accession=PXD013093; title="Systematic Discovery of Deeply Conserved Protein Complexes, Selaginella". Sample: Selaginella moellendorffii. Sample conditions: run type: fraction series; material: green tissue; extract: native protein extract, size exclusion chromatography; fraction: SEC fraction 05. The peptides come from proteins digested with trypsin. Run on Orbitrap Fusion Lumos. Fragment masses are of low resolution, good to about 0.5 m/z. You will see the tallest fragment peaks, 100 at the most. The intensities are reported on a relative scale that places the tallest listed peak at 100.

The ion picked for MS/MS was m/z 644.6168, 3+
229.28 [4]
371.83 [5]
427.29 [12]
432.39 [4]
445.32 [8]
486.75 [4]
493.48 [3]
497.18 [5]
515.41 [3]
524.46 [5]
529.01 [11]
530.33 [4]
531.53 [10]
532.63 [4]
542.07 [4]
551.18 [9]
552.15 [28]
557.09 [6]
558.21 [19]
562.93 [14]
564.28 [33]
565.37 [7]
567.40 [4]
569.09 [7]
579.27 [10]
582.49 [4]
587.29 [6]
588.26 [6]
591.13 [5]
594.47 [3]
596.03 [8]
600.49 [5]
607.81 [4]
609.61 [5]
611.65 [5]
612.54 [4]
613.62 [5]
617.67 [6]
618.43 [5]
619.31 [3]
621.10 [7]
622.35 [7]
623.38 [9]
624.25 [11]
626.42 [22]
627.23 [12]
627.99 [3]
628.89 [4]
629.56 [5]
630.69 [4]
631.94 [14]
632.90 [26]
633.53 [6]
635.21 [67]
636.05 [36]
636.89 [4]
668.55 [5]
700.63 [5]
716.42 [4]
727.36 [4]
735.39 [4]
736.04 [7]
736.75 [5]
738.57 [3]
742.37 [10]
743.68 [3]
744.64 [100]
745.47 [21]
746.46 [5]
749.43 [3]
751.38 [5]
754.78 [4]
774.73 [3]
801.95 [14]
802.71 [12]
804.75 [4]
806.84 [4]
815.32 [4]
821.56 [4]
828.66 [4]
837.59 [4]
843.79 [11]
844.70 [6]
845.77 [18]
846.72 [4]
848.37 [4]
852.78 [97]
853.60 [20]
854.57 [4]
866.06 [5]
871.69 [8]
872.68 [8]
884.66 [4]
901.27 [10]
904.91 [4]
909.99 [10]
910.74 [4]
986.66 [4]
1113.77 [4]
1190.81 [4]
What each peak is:
b4-H2O or y6-H2O(2+) 427.29
b4 445.32
b9(2+) 531.53
y8-H2O(2+) 558.21
y4 579.27
b10(2+) 596.03
y5 742.37
y11(2+) 744.64
y12(2+) 801.95
y13(2+) 852.78
y14(2+) 909.99
Peptide matches:
1. LDTDPEKFDEYM(+15.99)EQR: 99%
Chemical formula: C82H122N20O32S
Monoisotopic mass: 1930.8255 Da
Error: +1.6 ppm
Backbone bonds with an ion: 7 of 14
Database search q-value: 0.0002
Precursor neutral mass: 1930.829 Da